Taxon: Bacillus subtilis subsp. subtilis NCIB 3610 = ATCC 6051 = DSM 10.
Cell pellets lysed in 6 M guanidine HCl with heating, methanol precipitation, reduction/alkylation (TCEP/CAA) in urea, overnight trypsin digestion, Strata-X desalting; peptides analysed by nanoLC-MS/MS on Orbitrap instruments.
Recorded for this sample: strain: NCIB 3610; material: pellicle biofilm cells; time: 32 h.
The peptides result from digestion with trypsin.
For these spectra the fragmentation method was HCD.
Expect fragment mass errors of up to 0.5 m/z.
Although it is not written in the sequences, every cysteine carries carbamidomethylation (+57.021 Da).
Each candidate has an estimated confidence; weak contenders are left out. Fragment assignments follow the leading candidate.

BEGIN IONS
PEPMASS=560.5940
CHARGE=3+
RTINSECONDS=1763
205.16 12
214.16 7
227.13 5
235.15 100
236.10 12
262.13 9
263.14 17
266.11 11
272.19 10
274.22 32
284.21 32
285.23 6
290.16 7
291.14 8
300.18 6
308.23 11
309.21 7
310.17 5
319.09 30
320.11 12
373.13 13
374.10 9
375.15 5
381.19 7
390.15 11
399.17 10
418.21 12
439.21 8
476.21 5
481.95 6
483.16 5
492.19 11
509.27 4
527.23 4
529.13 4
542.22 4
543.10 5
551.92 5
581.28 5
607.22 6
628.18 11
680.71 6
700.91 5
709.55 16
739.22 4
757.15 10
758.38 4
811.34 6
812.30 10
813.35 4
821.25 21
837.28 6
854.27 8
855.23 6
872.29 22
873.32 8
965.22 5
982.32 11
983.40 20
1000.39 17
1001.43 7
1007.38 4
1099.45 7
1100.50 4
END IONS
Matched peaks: y2+ = 284.21 | y3+ = 399.17 | y4+ = 527.23 | y5+ = 628.18 | y7+ = 872.29 | y8+ = 1000.39 | y9+ = 1099.45 | y10++ = 607.22 | y11++ = 680.71 | y12++ = 709.55 | b2+ = 263.14 | b5+ = 581.28 | y2-H2O+ = 266.11 | y3-H2O+ = 381.19 | y4-H2O+ = 509.27 | y6-H2O+ = 739.22 | y7-H2O+ = 854.27 | y8-NH3+ = 983.40 | a2+ = 235.15 | a4+ = 439.21 | y8-NH3++ or y8-H2O++ = 492.19 | y7+ iso1 = 873.32 | y8+ iso1 = 1001.43 | y9+ iso1 = 1100.50
ID: YVGFNVQDETQN[Deamidated]HK, 90% or YVGFNVQDETQ[Deamidated]NHK, 5%
PTMs: deamidation on N12
Error: +0.9 ppm
Explained intensity: 50%
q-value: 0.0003
From protein: Negative regulator of genetic competence ClpC/MecB (clpC, P37571)
Location: 670-683
Species: Bacillus subtilis
Order not shown by the fragments: Y1-V2, D8-E9, H13-K14